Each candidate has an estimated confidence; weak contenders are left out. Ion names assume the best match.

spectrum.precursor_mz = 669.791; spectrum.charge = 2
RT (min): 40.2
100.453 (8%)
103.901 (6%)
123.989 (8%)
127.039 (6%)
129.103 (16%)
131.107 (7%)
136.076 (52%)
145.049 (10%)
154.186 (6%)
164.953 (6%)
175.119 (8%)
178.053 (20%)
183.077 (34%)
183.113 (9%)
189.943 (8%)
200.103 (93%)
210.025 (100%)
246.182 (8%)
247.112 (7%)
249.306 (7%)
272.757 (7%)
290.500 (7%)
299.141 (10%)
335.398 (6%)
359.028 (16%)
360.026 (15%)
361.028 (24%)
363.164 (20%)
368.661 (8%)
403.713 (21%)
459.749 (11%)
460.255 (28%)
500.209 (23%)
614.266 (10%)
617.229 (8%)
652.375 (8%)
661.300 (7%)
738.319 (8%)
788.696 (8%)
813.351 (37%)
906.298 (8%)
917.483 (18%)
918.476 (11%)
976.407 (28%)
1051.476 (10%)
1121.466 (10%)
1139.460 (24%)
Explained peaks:
200.103  b2+
136.076  Imm-Y
813.351  y8+
183.077  b2-NH3+
976.407  y9+
1139.460  y10+
500.209  y5+
363.164  b3+
1121.466  y10-H2O+
738.319  y7-H2O+
Best hit: AQYYGQQHTGGE
Chance of being right: 0.80
Alternative assignments: none

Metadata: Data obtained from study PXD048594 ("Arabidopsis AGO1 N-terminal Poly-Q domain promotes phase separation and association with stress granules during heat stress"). Origin (species): Arabidopsis thaliana. The sample: material: seedlings, GFP immunoprecipitate. Digestion: trypsin. Instrument: Q Exactive Plus.